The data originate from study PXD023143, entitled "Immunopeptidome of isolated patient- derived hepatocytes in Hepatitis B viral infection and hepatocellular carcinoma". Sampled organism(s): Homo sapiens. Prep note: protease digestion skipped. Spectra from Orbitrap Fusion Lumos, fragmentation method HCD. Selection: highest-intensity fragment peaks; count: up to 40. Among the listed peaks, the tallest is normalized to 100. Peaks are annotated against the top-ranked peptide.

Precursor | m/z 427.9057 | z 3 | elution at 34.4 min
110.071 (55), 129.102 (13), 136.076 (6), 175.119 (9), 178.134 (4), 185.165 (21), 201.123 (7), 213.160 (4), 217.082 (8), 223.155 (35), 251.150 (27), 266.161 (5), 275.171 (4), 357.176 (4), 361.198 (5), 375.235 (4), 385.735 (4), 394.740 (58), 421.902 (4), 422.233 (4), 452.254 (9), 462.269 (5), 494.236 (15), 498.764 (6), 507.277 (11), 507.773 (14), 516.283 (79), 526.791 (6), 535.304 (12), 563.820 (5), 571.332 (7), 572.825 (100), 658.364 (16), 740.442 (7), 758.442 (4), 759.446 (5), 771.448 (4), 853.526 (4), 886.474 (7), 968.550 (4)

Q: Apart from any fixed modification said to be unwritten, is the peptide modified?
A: None to report.

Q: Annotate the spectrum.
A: [(175.12, "y1"), (375.24, "y3"), (394.74, "y7++"), (452.25, "y8++"), (516.28, "y9++"), (572.83, "y10++"), (251.15, "b2"), (494.24, "b4"), (571.33, "y5-NH3"), (658.36, "y6-NH3"), (771.45, "y7-NH3"), (385.74, "y7-H2O++"), (886.47, "y8-NH3"), (507.28, "y9-H2O++"), (507.77, "y9-NH3++"), (563.82, "y10-H2O++"), (361.20, "b3-H2O"), (223.16, "a2"), (421.90, "precursor-H2O+++"), (422.23, "precursor-NH3+++"), (201.12, "internal LS"), (357.18, "internal LQD"), (110.07, "H immonium")]

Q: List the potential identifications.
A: HLQDLSGRISR
ID confidence: very strong
Other contenders: none

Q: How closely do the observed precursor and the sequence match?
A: +0.3 ppm, based on a calculated m/z of 427.9056.

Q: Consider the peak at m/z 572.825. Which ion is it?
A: The peak at m/z 572.825 comes from y10++, that is, the last 10 residues (LQDLSGRISR), charge 2+.

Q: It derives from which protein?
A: Alpha-2-macroglobulin receptor-associated protein (LRPAP1, P30533), residues 341 to 351.